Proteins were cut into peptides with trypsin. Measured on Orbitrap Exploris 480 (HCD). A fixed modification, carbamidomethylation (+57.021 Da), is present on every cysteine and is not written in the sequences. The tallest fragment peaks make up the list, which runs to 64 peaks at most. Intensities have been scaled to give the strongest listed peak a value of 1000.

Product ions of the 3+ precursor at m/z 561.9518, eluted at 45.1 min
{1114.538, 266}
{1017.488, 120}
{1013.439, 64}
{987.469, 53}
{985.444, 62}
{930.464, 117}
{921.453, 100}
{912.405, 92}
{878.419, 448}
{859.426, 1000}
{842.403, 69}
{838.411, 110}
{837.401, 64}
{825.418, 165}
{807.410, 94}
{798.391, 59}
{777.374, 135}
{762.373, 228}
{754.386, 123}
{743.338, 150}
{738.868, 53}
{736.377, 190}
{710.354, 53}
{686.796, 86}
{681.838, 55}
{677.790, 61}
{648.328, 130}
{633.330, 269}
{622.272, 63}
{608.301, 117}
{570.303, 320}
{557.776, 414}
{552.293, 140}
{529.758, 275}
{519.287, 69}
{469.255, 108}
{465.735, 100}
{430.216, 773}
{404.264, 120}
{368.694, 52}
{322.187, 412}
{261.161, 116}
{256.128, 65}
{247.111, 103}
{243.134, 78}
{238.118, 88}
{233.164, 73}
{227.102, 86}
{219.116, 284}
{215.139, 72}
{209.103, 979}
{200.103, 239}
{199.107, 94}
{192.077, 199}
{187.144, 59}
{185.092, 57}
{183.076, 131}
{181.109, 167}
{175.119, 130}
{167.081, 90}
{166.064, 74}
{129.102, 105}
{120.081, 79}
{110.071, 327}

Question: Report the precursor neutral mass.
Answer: A neutral mass of 1682.834 Da follows from (m/z − 1.00728) × 3.

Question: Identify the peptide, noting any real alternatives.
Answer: AHLFTPSAPENDKTR (secure)

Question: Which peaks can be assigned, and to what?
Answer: 175.119: y1 | 404.264: y3 | 519.287: y4 | 633.330: y5 | 762.373: y6 | 859.426: y7 | 430.216: y7(2+) | 930.464: y8 | 465.735: y8(2+) | 1017.488: y9 | 1114.538: y10 | 557.776: y10(2+) | 608.301: y11(2+) | 681.838: y12(2+) | 209.103: b2 | 322.187: b3 | 469.255: b4 | 570.303: b5 | 754.386: b7 | 825.418: b8 | 842.403: y7-NH3 | 798.391: y14-NH3(2+) | 552.293: b5-H2O | 736.377: b7-H2O | 368.694: b7-H2O(2+) | 807.410: b8-H2O | 181.109: a2 | 167.081: internal PS-H2O | 185.092: internal PS | 199.107: internal TP | 227.102: internal PE | 233.164: internal LF-CO | 238.118: internal PSA-H2O | 256.128: internal PSA | 261.161: internal LF | 110.071: Imm-H | 120.081: Imm-F

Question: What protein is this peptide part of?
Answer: Transmembrane nitrogen fixation cation transport protein FixI (fixI1, Q1M7U4, Rhizobium johnstonii), residues 105 to 119; the same sequence is also encoded elsewhere (other genes: 7).

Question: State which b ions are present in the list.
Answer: b2, b3, b4, b5, b7 and b8.